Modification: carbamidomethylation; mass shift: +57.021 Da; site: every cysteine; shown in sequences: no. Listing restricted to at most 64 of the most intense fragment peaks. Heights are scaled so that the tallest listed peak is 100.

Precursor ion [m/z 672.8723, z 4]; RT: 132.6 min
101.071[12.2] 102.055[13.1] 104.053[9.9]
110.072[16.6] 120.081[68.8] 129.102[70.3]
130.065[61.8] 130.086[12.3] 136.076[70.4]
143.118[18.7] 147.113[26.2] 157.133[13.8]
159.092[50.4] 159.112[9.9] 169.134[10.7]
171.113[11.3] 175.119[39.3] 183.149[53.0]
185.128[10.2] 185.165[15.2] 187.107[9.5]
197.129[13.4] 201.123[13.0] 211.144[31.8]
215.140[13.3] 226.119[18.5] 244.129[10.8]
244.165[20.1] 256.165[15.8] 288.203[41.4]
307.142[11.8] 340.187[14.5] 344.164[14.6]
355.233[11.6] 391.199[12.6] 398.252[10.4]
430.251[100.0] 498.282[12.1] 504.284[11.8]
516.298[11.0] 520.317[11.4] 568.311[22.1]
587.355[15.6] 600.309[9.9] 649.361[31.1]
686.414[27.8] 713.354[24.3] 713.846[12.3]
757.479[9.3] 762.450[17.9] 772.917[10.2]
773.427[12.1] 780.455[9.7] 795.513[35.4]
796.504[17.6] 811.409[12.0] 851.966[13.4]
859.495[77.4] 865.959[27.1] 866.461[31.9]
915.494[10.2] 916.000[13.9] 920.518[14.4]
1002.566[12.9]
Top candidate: DKFLKEQIKLDEGWVPLEIM(ox)IK - secure
Chemical formula: C125H202N28O35S; Calculated monoisotopic mass: 2687.4608 Da; Intensity explained: 47%; Backbone bonds with an ion: 11 of 21; Protein match: Lupus La protein (SSB, P05455); Residues: 33-54; Protein's organism: Homo sapiens; Neutral mass: 2687.460 Da
Fragment ions: 101.071 -> Imm-Q | 102.055 -> Imm-E | 104.053 -> Imm-M | 120.081 -> Imm-F | 129.102 -> y1-18 | 130.086 -> y1-17 | 147.113 -> y1 | 159.092 -> Imm-W | 226.119 -> b2-18 | 244.129 -> b2 | 340.187 -> internal PLE | 391.199 -> b3 | 398.252 -> y7-64^2 | 430.251 -> y7^2 | 504.284 -> b4 | 520.317 -> y4 | 600.309 -> internal PLEIM(ox) | 649.361 -> y5 | 762.450 -> y6 | 772.917 -> b13^2 | 859.495 -> y7 | 865.959 -> b14^2 | 866.461 -> b14^2 isotope | 915.494 -> b15^2 | 916.000 -> b15^2 isotope | 1002.566 -> b8

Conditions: Sampled organism(s): Homo sapiens. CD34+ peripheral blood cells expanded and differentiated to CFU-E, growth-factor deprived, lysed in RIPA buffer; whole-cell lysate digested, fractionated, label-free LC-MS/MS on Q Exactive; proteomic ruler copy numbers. The sample: strain: primary erythroid progenitor (CFU-E) cells; material: whole cell lysate; clinical group: healthy donor; treatment: unstimulated, growth factor deprived; method: label-free LC-MS/MS, Q Exactive. Proteins were proteolysed with trypsin. The method of fragmentation was HCD.